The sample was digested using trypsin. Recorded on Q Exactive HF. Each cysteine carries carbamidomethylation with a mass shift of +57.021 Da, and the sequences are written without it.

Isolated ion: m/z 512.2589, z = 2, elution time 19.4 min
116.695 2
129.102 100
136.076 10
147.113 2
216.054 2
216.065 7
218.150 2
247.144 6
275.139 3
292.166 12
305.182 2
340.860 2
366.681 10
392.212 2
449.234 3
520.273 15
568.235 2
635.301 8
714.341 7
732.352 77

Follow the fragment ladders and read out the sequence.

The precursor ion (m/z 512.2589, charge 2+) has a neutral mass of 1022.503 Da.

y series read C-terminus first; origin at water plus a proton (19.018):
y1 147.113: +128.095 = K
y2 218.150: +71.037 = A
y3 305.182: +87.032 = S
y4 392.212: +87.030 = S
y5 449.234: +57.022 = G
y6 520.273: +71.039 = A
y7 635.301: +115.028 = D
y8 732.352: +97.051 = P
Last y ion to whole peptide (MH+): 291.16 = a gap that could be K + Y

Putting the steps together: <gap 291.16>PDAGSSAK. This is not a full sequence.

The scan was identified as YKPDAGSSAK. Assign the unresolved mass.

Gap 291.16 -> YK (291.158)
The peptide's calculated mass is 1022.503 Da.

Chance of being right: 99%
Ion assignments:
y1-H2O: 129.102
y8: 732.352
y6: 520.273
b2: 292.166
y8++: 366.681
imm Y: 136.076
y7: 635.301
y8-H2O: 714.341
y5: 449.234
b2-NH3: 275.139
y2: 218.150
y3: 305.182
y1: 147.113
y4: 392.212